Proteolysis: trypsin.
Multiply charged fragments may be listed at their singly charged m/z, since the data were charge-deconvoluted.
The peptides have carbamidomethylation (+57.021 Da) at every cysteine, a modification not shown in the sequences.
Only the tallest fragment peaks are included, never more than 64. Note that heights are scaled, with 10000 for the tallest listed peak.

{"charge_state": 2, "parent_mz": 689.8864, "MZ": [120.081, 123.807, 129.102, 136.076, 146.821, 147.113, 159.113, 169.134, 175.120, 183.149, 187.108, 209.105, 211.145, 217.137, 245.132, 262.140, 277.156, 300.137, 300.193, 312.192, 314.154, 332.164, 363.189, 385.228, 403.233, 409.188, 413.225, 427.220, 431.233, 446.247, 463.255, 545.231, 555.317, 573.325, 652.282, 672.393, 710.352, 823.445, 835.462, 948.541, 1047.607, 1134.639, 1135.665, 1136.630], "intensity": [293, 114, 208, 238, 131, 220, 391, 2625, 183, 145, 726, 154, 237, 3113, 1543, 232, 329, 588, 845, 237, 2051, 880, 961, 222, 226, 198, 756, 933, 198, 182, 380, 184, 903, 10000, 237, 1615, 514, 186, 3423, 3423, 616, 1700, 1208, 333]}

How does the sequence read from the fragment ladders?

The neutral mass calculated from the precursor m/z 689.8864 and charge 2+ is 1377.758 Da.

y ladder, read from the C-terminal end, beginning with water plus a proton (19.018):
y1 147.113: +128.095 = K
y2 262.140: +115.027 = D
y3 363.189: +101.049 = T
y5 573.325: +210.136 = maybe L/I + P; order not shown
y6 672.393: +99.068 = V
y7 835.462: +163.069 = Y
y8 948.541: +113.079 = L/I
y9 1047.607: +99.066 = V
y10 1134.639: +87.032 = S
What remains between the final y ion and the whole peptide (MH+)? 244.13 = maybe F + P, or L/I + M; order not shown

Here is the b series, read from the N-terminus and starting from a proton (1.007):
b2 245.132: +244.125 = maybe F + P, or L/I + M; order not shown
b3 332.164: +87.032 = S
b4 431.233: +99.069 = V

So far the sequence reads (244.125 Da)SVLYV(210.136 Da)TDK, with masses in place of the unread parts. L = Leu or Ile.

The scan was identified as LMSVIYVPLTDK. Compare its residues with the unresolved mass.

244.125 = LM (calculated 244.125)
210.136 = PL (calculated 210.137)
Total: 1377.758 Da calculated, 1377.758 Da from the precursor.

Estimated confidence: 99%
Ions assigned:
- y1, 147.11
- y2, 262.14
- y3, 363.19
- y5, 573.33
- y6, 672.39
- y7, 835.46
- y8, 948.54
- y9, 1047.61
- y10, 1134.64
- b2, 245.13
- b3, 332.16
- b4, 431.23
- y1-18, 129.10
- y5-18, 555.32
- b3-18, 314.15
- b4-18, 413.23
- a2, 217.14
- int SV-28, 159.11
- int PL-28, 183.15
- int SV, 187.11
- int PL, 211.15
- int IY, 277.16
- int SVI, 300.19
- int PLT, 312.19
- int PLTD, 427.22
- int SVIY, 463.26
- Y immonium, 136.08